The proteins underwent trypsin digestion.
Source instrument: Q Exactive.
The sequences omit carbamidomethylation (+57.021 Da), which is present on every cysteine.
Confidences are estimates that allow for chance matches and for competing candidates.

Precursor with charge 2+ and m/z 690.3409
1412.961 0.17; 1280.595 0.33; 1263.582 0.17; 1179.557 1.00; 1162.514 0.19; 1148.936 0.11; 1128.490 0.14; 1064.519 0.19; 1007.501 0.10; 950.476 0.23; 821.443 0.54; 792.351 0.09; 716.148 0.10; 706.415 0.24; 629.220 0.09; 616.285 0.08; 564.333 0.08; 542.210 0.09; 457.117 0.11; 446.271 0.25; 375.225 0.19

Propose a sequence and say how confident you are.
VTDNEDFLADLK, 99%

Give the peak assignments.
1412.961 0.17 unknown; 1280.595 0.33 y11+; 1263.582 0.17 y11-NH3+; 1179.557 1.00 y10+; 1162.514 0.19 unknown; 1148.936 0.11 unknown; 1128.490 0.14 unknown; 1064.519 0.19 y9+; 1007.501 0.10 unknown; 950.476 0.23 y8+; 821.443 0.54 y7+; 792.351 0.09 unknown; 716.148 0.10 unknown; 706.415 0.24 y6+; 629.220 0.09 unknown; 616.285 0.08 unknown; 564.333 0.08 unknown; 542.210 0.09 b5-NH3+; 457.117 0.11 unknown; 446.271 0.25 unknown; 375.225 0.19 y3+

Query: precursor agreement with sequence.
By calculation the m/z is 690.3381, which means an error of +4.1 ppm.

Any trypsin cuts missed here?
Zero missed sites.